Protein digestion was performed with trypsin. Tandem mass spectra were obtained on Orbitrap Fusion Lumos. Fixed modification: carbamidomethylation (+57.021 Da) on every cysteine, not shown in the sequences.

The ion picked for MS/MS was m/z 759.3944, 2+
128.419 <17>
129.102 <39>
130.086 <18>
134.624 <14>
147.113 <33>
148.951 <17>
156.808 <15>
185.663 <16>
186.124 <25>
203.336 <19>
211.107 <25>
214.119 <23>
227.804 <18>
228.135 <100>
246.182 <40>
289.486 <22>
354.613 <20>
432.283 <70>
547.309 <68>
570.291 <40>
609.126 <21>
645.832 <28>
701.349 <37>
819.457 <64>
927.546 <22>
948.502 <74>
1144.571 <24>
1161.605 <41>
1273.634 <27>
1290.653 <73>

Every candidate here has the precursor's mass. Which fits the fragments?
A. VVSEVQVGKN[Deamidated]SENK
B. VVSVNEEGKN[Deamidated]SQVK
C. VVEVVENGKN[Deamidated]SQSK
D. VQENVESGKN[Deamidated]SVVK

D

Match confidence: 98%
Matched peaks: 129.102 = y1-18, 130.086 = y1-17, 147.113 = y1, 186.124 = internal GK, 211.107 = b2-17, 214.119 = internal NV, 228.135 = b2, 246.182 = y2, 432.283 = y4, 547.309 = y5, 570.291 = b5, 645.832 = y12^2+, 701.349 = y13-17^2+, 819.457 = y8, 948.502 = y9, 1161.605 = y11, 1273.634 = y12-17, 1290.653 = y12